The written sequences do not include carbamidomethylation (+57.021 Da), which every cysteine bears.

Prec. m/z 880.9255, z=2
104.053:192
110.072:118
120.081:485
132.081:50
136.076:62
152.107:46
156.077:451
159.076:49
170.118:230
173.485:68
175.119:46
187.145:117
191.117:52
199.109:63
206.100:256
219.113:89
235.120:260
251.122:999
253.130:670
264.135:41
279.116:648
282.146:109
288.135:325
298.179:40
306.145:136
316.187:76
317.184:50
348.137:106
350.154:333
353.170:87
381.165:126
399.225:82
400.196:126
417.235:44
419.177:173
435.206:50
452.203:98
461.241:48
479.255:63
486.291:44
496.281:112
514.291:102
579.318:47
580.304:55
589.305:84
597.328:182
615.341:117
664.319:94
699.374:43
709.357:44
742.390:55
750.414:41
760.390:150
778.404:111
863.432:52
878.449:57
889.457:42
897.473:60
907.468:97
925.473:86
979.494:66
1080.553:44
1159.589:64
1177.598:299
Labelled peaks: 104.053 = M immonium, 110.072 = H immonium, 120.081 = F immonium, 136.076 = Y immonium, 156.077 = y1, 159.076 = internal AS, 191.117 = internal FA-CO, 199.109 = internal PT, 219.113 = internal FA, 235.120 = y2-H2O, 251.122 = a2, 253.130 = y2, 279.116 = b2, 288.135 = internal FAS-H2O, 298.179 = internal TK(+86.04)-H2O, 306.145 = internal FAS, 316.187 = internal TK(+86.04), 350.154 = b3, 399.225 = internal TTK(+86.04)-H2O, 400.196 = y3, 417.235 = internal TTK(+86.04), 419.177 = b4-H2O, 461.241 = internal K(+86.04)TY-H2O, 479.255 = internal K(+86.04)TY, 514.291 = internal PTTK(+86.04), 580.304 = y9-H2O^2, 589.305 = y9^2, 615.341 = internal PTTK(+86.04)T, 664.319 = y5, 778.404 = internal PTTK(+86.04)TY, 878.449 = y6, 979.494 = y7, 1080.553 = y8, 1159.589 = y9-H2O, 1177.598 = y9
Assignment: MFASFPTTK(+86.04)TYFPH
Probability correct: 0.90
Not ruled out: -
PTMs: hydroxyisobutyrylation on K9 | Precursor mass error: +4.8 ppm | Share of listed intensity explained: 72% | Cleavages seen: 10 of 13 | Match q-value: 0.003 | Specificity: one end was not made by the enzyme | Residues whose order the peaks leave open: M1-F2, S4-F5, T10-Y11

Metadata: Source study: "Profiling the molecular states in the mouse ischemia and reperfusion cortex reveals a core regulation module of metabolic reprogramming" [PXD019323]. Derived from Mus musculus. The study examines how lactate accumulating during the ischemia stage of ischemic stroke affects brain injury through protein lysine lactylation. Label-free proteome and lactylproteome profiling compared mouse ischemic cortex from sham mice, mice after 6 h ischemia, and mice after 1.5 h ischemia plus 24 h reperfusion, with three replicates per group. Cleavage enzyme: trypsin. Instrument: Q Exactive Plus (fragmentation by HCD).